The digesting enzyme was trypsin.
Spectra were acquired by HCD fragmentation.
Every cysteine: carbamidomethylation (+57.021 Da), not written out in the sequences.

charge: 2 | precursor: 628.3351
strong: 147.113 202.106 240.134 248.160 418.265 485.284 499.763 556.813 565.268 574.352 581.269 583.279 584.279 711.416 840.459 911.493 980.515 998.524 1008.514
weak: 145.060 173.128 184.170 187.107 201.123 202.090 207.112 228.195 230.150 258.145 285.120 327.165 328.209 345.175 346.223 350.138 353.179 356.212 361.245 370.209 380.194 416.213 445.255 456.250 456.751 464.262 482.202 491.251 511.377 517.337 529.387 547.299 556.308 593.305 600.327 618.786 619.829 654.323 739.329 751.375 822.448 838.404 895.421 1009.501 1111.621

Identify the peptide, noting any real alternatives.
GSISAEHGVGLTK
Certainty: 0.99

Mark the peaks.
147.11 y1, 248.16 y2, 361.25 y3, 418.27 y4, 517.34 y5, 574.35 y6, 711.42 y7, 356.21 y7^2+, 840.46 y8, 911.49 y9, 456.25 y9^2+, 998.52 y10, 499.76 y10^2+, 1111.62 y11, 556.31 y11^2+, 145.06 b2, 258.15 b3, 345.18 b4, 416.21 b5, 739.33 b8, 838.40 b9, 895.42 b10, 1008.51 b11, 822.45 y8-H2O, 980.52 y10-H2O, 491.25 y10-NH3^2+, 547.30 y11-H2O^2+, 240.13 b3-H2O, 327.17 b4-H2O, 230.15 a3, 619.83 p-NH3^2+, 173.13 internal SI-CO, 201.12 internal SI, 456.75 y9^2+ M+1

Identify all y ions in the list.
y1, y2, y3, y4, y5, y6, y7, y8, y9, y10 and y11.

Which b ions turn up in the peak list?
b2, b3, b4, b5, b8, b9, b10 and b11.

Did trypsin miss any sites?
None.